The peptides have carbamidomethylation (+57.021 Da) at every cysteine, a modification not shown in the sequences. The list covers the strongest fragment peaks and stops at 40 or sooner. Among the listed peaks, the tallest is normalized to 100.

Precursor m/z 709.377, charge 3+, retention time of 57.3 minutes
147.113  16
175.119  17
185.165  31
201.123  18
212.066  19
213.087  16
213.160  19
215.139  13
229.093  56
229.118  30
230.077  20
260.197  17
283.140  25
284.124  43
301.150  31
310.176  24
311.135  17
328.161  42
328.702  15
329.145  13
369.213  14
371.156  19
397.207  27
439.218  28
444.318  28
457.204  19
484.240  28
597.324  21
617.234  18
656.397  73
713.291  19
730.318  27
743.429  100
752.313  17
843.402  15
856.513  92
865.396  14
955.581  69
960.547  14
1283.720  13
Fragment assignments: [(147.113, "y1 +K"), (260.197, "y2 +L"), (444.318, "y4 +AL"), (656.397, "y6 +PD"), (328.702, "y6 2+"), (743.429, "y7 +S"), (856.513, "y8 +L"), (955.581, "y9 +V"), (1283.720, "y13"), (229.093, "b2 +NN"), (328.161, "b3 +V"), (457.204, "b4 +E"), (617.234, "b5 +C"), (730.318, "b6 +I"), (843.402, "b7 +I"), (212.066, "b2-NH3"), (311.135, "b3-NH3"), (713.291, "b6-NH3"), (185.165, "internal VL-CO"), (201.123, "internal LS"), (213.087, "internal PD"), (213.160, "internal VL"), (229.118, "internal VE"), (230.077, "internal GN(deam)G"), (284.124, "internal PDA"), (329.145, "internal GN(deam)GV"), (371.156, "internal SPDA"), (397.207, "internal PDAL")]
Interpretation: NNVECIIGN(deam)GVVLSPDALLK - very likely, 95%
Elemental formula: C92H156N24O31S
Calculated monoisotopic mass: 2125.1089 Da
Intensity explained: 78%
Bond coverage: 13 of 19
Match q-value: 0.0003
Protein: Adenylosuccinate synthetase (purA, B6EMQ2)
Position in protein: 63-82
Protein's organism: Aliivibrio salmonicida
Neutral mass: 2125.109 Da
Stretches of unproven order: G8-V11, P15-D16, A17-L18

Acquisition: Source species: Aliivibrio salmonicida LFI1238. Cultures in minimal medium with 1% beta-chitin harvested at mid-exponential phase; supernatant, pellet and chitin-bound fractions; BugBuster lysis, TCA precipitation, short SDS-gel cleanup, in-gel trypsin digestion, C18 ZipTip; label-free LC-MS/MS on Q Exactive. The sample: strain: LFI1238; medium: minimal medium with 1% beta-chitin as sole carbon source; time: mid-exponential phase. The digesting enzyme was trypsin. Instrument: Q Exactive, HCD.